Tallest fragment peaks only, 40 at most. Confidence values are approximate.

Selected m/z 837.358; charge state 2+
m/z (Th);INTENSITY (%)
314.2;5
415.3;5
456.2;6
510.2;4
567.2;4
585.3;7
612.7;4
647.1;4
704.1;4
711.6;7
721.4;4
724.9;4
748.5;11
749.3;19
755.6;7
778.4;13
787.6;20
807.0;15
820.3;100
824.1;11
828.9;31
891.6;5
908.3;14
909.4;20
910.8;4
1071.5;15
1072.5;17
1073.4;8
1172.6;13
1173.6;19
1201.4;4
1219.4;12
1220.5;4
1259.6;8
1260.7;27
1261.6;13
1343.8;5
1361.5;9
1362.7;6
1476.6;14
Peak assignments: 456.2 -> y4; 748.5 -> y6; 1071.5 -> y8; 1172.6 -> y9; 1259.6 -> y10; 314.2 -> b3; 415.3 -> b4; 567.2 -> y5-H2O; 1201.4 -> b10-NH3; 908.3 -> y7 or b8-H2O
Interpretation: TPDTSTYC[Carbamidomethyl]YETAEK[Label:13C(6)15N(2)] (secure)
PTMs: carbamidomethylation on C8 and a heavy SILAC label on K14; Share of listed intensity explained: 17%; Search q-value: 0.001; Precursor neutral mass: 1672.701 Da

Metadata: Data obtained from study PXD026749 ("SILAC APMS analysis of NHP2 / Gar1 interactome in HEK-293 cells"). The sample comes from Homo sapiens. Affinity purification coupled to triple SILAC quantification was used to map the interactomes of the box H/ACA RNP core proteins NHP2 and GAR1 in human cells, to identify assembly intermediates and associated factors. GFP-tagged baits were induced for 3 h in stable cell lines, and GFP-Trap immunoprecipitates from differently labelled control and bait cells were pooled and analysed together. enzyme=trypsin. Data acquired on LTQ Orbitrap Elite. Fragment masses are of low resolution, good to about 0.5 m/z.